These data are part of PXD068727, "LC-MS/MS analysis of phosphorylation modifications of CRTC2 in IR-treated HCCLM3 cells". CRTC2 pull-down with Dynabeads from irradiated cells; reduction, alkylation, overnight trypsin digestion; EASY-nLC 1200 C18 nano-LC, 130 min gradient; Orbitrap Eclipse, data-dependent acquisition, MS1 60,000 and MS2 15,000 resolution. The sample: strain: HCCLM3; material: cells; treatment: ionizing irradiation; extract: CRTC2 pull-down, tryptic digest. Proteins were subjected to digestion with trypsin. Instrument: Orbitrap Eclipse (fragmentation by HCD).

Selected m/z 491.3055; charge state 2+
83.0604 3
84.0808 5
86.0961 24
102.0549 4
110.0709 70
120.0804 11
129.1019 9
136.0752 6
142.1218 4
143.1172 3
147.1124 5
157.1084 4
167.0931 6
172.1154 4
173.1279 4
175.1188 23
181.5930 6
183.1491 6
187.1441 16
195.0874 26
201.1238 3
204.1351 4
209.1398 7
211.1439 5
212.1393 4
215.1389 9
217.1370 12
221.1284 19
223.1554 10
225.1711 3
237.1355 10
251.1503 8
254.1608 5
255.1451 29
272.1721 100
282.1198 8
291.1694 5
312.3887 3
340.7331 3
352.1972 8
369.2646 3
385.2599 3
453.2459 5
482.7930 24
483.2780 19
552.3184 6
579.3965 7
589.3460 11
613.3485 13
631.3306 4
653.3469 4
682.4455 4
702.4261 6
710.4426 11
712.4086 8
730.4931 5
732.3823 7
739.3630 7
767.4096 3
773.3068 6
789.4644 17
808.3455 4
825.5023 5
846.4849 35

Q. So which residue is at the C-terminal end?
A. R, that is, arginine.

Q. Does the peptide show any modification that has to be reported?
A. Negative.

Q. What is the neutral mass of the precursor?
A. Subtract 1.00728 from the m/z and multiply the result by 2: 980.596 Da.

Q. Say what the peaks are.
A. y1 +R at 175.1188; y2 +P at 272.1721; y5 +PLM at 613.3485; y7 +LV at 825.5023; b3 +RLV at 369.2646; b5 +PL at 579.3965; b6 +M at 710.4426; y1-H2O at 157.1084; y2-H2O at 254.1608; y2-NH3 at 255.1451; a6 at 682.4455; precursor-NH3++ at 482.7930; L/I immonium at 86.0961

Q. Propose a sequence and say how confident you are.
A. RLVPLMPR
Reliability: near certain, 99%
Probably co-isolated: HGSLGFLPR, 2+, precursor 492.28. Ions: b2 at 195.0874; b3 at 282.1198; y5 at 589.3460; y6 at 702.4261; y7 at 789.4644; y8 at 846.4849